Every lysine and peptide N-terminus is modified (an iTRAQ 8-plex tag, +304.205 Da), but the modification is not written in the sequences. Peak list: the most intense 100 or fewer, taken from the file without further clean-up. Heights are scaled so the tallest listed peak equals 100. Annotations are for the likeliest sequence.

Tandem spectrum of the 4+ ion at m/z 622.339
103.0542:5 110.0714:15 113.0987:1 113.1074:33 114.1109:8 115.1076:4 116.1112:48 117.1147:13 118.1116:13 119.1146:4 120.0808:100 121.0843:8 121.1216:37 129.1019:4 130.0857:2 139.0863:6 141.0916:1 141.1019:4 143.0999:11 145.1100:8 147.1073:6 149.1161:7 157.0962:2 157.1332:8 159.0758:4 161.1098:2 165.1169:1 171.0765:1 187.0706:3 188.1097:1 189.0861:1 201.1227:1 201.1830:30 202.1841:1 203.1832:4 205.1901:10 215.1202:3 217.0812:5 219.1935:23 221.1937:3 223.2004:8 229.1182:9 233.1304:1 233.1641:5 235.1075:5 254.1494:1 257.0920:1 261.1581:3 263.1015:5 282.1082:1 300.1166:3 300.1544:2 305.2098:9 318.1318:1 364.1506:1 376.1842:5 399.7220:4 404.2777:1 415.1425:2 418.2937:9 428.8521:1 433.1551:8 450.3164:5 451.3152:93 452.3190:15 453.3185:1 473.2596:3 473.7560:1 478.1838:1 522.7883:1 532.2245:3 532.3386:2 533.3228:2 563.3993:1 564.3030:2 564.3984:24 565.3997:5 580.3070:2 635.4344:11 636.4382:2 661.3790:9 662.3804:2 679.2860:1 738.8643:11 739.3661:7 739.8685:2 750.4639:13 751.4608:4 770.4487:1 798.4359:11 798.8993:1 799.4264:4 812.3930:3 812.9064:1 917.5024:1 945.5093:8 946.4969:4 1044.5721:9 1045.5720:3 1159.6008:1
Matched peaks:
y1 +K	451.3152
y2 +I	564.3984
y3 +A	635.4344
y4 +D	750.4639
b1 +L	418.2937
b2 +N	532.3386
b3 +E	661.3790
b4 +H	798.4359
b4^2	399.7220
b5 +F	945.5093
b5^2	473.2596
b6 +V	1044.5721
b6^2	522.7883
b7 +N[+0.9840]	1159.6008
b7^2	580.3070
b10^2 +TTD	738.8643
b11^2 +F	812.3930
int DA-CO	159.0758
int DA	187.0706
int N[+0.9840]T-CO	189.0861
int LD-CO	201.1227
int N[+0.9840]T	217.0812
int LD	229.1182
int FL-CO	233.1641
int DF-CO	235.1075
int FL	261.1581
int DF	263.1015
int LDA	300.1544
int TDF	364.1506
int DFL	376.1842
int N[+0.9840]TTD	433.1551
immonium H	110.0714
tag ion	305.2098
tag reporter	113.1074
tag reporter	114.1109
tag reporter	115.1076
tag reporter	116.1112
tag reporter	117.1147
tag reporter	118.1116
tag reporter	119.1146
tag reporter	121.1216
y1+i	452.3190
y1+2i	453.3185
y2+i	565.3997
y3+i	636.4382
b3+i	662.3804
b10^2+i	739.3661
b10^2+2i	739.8685
y4+i	751.4608
b6+i	1045.5720
ID: LNEHFVN[+0.9840]TTDFLDAIK
P(correct): 0.98
Mods: deamidation on N7; Molecular formula: C99[13C]14H176N26[15N]2O34

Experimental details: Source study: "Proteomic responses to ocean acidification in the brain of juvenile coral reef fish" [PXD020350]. Organism(s): Acanthochromis polyacanthus. Recorded for this sample: material: whole brain; time: juvenile, 5 weeks old; extract: protein, tryptic peptides, SCX fractionated; mixed channels: control and elevated CO2 (short-term, long-term, inter-generational) for sensitive and tolerant parental phenotypes. The protease used was trypsin. Tandem mass spectra were obtained on Q Exactive HF.